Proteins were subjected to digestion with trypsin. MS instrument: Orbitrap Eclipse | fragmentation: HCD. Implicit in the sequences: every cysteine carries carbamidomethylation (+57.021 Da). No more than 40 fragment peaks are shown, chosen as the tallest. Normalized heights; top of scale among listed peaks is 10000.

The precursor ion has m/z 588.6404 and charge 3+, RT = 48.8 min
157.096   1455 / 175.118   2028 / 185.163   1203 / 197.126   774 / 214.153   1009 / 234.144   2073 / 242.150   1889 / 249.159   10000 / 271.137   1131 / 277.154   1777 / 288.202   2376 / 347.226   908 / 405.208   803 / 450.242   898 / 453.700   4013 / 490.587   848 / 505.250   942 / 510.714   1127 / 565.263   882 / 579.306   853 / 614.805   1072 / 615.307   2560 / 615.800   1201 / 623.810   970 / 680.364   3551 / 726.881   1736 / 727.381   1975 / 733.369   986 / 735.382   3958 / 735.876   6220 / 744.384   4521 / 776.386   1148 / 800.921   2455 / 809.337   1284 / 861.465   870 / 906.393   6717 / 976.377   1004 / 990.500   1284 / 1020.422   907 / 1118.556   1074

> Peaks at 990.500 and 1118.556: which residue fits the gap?
Gap of 128.056 observed, consistent with residue mass 128.059 for glutamine (Q).

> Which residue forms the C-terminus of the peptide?
Lysine [K].

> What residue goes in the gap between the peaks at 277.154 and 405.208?
The spacing of 128.054 matches glutamine (Q), whose residue mass is 128.059.

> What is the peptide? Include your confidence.
YLQLQQEKEQELSK
Conf.: very high

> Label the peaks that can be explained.
234.144 (y2+), 347.226 (y3+), 733.369 (y6+), 861.465 (y7+), 990.500 (y8+), 1118.556 (y9+), 623.810 (y10++), 680.364 (y11++), 744.384 (y12++), 800.921 (y13++), 277.154 (b2+), 405.208 (b3+), 614.805 (y10-H2O++), 615.307 (y10-NH3++), 735.382 (y12-H2O++), 735.876 (y12-NH3++), 249.159 (a2+), 214.153 (internal LQ-CO), 242.150 (internal LQ)
Further peaks fit a co-eluting peptide: GVNPEDDFQR [z=2] - 157.096 (b2+), 175.118 (y1+), 271.137 (b3+), 450.242 (y3+), 809.337 (y6+), 906.393 (y7+)